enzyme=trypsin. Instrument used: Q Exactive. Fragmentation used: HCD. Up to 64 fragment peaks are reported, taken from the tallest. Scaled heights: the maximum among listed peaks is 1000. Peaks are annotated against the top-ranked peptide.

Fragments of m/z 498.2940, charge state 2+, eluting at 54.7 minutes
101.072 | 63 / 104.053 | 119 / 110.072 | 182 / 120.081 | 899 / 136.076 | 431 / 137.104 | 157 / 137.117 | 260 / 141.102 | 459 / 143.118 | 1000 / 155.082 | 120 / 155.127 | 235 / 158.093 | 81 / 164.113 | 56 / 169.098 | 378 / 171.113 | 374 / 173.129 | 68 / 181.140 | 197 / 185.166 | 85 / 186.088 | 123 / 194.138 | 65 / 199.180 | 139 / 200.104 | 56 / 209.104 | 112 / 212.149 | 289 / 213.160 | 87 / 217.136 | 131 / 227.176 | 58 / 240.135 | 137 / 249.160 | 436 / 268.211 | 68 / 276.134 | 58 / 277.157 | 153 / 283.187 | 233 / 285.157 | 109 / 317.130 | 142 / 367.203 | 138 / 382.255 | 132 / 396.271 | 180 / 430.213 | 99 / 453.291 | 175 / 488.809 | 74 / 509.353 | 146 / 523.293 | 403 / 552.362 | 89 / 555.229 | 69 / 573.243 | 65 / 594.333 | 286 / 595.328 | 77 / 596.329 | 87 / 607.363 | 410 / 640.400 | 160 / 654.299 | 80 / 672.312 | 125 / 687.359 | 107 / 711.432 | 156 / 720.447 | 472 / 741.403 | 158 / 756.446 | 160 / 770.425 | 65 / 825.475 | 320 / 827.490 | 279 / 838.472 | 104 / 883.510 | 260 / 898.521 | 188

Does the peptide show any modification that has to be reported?
Yes. What should be reported: a heavy SILAC label on K10.

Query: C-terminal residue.
K = lysine.

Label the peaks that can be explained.
155.13 y_1 +K(+8.01); 212.15 y_2 +G; 283.19 y_3 +A; 396.27 y_4 +L; 509.35 y_5 +I; 640.40 y_6 +M; 711.43 y_7 +A; 825.48 y_8 +N; 171.11 b_2 +AV; 285.16 b_3 +N; 137.12 y_1-H2O; 194.14 y_2-H2O; 143.12 a_2; 317.13 int. NAM; 430.21 int. NAMI; 104.05 imm M

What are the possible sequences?
AVNAMILAGK(+8.01)
Match confidence: almost certain, 99%

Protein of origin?
BAR/IMD domain-containing adapter protein 2-like 1 (BAIAP2L1, Q9UHR4), residues 40 to 49.